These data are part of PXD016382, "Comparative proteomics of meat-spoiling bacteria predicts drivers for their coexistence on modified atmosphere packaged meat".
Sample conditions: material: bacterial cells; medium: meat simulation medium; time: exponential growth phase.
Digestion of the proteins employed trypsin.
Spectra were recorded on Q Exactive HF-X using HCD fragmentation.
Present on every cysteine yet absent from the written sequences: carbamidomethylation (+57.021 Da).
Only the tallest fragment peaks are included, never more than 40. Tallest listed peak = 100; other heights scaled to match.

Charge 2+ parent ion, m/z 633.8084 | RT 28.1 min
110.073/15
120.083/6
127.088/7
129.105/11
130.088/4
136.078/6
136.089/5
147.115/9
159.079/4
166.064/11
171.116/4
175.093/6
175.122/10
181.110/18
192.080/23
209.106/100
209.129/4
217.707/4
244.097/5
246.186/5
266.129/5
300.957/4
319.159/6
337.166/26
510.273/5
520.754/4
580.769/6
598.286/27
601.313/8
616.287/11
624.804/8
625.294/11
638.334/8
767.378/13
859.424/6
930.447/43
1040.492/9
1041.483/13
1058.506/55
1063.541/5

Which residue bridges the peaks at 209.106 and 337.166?
A residue mass of 128.059, that of glutamine (Q), matches the observed gap of 128.060.

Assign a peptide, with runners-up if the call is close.
AHQYEQTSFR
Match probability: 0.99

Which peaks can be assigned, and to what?
110.073 [imm H], 120.083 [imm F], 136.078 [imm Y], 175.122 [y1+], 181.110 [a2+], 209.106 [b2+], 266.129 [int(HQ)], 319.159 [b3-H2O+], 337.166 [b3+], 510.273 [y4+], 520.754 [y8-H2O++], 598.286 [y9++], 624.804 [prec-H2O++], 625.294 [prec-NH3++], 638.334 [y5+], 767.378 [y6+], 930.447 [y7+], 1040.492 [y8-H2O+], 1041.483 [y8-NH3+], 1058.506 [y8+]

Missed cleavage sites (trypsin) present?
None present.

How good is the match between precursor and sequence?
The calculated m/z equals 633.7967; accordingly, the error equals +18.4 ppm.

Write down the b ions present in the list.
b2 and b3.